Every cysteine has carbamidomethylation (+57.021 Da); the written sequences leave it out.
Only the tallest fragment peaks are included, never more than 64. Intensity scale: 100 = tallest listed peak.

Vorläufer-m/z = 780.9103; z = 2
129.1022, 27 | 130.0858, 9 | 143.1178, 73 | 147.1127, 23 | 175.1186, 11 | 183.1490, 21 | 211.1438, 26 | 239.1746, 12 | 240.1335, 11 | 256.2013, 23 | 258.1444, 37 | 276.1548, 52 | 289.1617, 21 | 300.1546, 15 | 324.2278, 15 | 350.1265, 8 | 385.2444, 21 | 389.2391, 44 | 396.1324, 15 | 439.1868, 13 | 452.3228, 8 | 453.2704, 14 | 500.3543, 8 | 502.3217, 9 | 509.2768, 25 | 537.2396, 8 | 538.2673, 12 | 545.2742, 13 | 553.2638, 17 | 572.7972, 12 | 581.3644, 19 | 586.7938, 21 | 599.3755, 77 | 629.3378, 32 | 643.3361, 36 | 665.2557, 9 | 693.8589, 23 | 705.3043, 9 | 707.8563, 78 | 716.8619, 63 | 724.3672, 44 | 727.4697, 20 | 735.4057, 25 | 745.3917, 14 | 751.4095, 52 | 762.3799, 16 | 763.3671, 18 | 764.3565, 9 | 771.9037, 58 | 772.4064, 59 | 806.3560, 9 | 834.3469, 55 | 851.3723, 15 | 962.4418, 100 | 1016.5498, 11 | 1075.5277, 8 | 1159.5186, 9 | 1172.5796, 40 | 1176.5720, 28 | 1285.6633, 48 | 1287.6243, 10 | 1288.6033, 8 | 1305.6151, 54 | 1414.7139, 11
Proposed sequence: LK(me)ECCEKPLLEK
Assignment confidence: fairly confident, 90%
Modified residues: methylation on K2; Chemical formula: C67H117N17O21S2; Explained intensity: 67%
Marked peaks:
ion	m/z
y1-H2O	129.1022
y1-NH3	130.0858
y1	147.1127
internal-PL-CO	183.1490
internal-PL	211.1438
b2-NH3	239.1746
b2	256.2013
y2-H2O	258.1444
y2	276.1548
internal-PLL	324.2278
b3	385.2444
y3	389.2391
internal-KPLL	452.3228
internal-PLLE	453.2704
y4	502.3217
b4	545.2742
y5-H2O	581.3644
b9 2+	586.7938
y5	599.3755
b10 2+	643.3361
b5	705.3043
b11 2+	707.8563
y11 2+	724.3672
y6	727.4697
precursor-H2O 2+	771.9037
precursor-H2O 2+ iso1	772.4064
a6	806.3560
b6	834.3469
b7	962.4418
y8	1016.5498
b9	1172.5796
y9	1176.5720
b10	1285.6633
y10	1305.6151
b11	1414.7139

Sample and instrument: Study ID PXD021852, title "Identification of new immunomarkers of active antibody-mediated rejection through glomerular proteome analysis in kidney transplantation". Species sampled: Homo sapiens. Sample conditions: material: laser-microdissected glomeruli from FFPE kidney allograft biopsy. Protease: trypsin. Instrument = Orbitrap Fusion Lumos.